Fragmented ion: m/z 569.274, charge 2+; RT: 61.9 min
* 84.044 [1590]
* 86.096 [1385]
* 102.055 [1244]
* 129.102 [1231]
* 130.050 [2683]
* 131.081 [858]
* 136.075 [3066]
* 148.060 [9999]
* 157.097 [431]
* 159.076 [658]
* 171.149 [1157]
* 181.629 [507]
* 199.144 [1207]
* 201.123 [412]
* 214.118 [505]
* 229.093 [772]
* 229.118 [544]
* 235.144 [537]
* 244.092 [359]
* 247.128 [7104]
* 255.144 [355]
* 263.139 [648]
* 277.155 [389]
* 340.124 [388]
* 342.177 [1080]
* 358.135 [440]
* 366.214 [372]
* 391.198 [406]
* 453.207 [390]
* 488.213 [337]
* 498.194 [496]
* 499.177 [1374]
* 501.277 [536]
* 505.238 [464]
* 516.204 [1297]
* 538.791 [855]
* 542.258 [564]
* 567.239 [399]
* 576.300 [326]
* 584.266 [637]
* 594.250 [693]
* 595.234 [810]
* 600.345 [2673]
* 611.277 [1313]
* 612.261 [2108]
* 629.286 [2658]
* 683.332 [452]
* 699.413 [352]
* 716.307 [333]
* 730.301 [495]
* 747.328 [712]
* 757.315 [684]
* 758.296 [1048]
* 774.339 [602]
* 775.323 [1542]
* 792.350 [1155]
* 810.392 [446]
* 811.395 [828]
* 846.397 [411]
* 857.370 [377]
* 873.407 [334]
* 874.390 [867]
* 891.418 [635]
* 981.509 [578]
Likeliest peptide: SAENNLYVVE
Assignment confidence: firm, 99%
Elemental formula: C49H76N12O19
Calculated monoisotopic mass: 1136.5350 Da
Matched intensity: 74%
Bond coverage: 6 of 9
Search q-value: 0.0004
Order taken from the database: S1-A2, E3-N5
Assignments: 148.060 [y1], 247.128 [y2], 159.076 [b2], 516.204 [b5], 629.286 [b6], 792.350 [b7], 891.418 [b8], 130.050 [y1-H2O], 229.118 [y2-H2O], 498.194 [b5-H2O], 499.177 [b5-NH3], 611.277 [b6-H2O], 612.261 [b6-NH3], 774.339 [b7-H2O], 775.323 [b7-NH3], 873.407 [b8-H2O], 874.390 [b8-NH3], 131.081 [a2], 488.213 [a5], 171.149 [int VV-CO], 199.144 [int VV], 229.093 [int NN], 235.144 [int YV-CO], 244.092 [int EN], 263.139 [int YV], 277.155 [int LY], 340.124 [int ENN-H2O], 342.177 [int NNL], 358.135 [int ENN], 391.198 [int NLY], 505.238 [int NNLY], 84.044 [immonium E-H2O], 86.096 [immonium L/I], 102.055 [immonium E], 136.075 [immonium Y]

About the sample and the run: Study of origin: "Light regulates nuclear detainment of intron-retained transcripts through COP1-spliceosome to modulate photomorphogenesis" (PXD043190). In terms of species, the sample is from Arabidopsis thaliana. Recorded for this sample: genotype: DCS2 overexpression (YFP tag); treatment: immunoprecipitation bait DCS2 (YFP tag). Protease for the digest: trypsin. Precursors were fragmented using HCD; instrument: Orbitrap Fusion.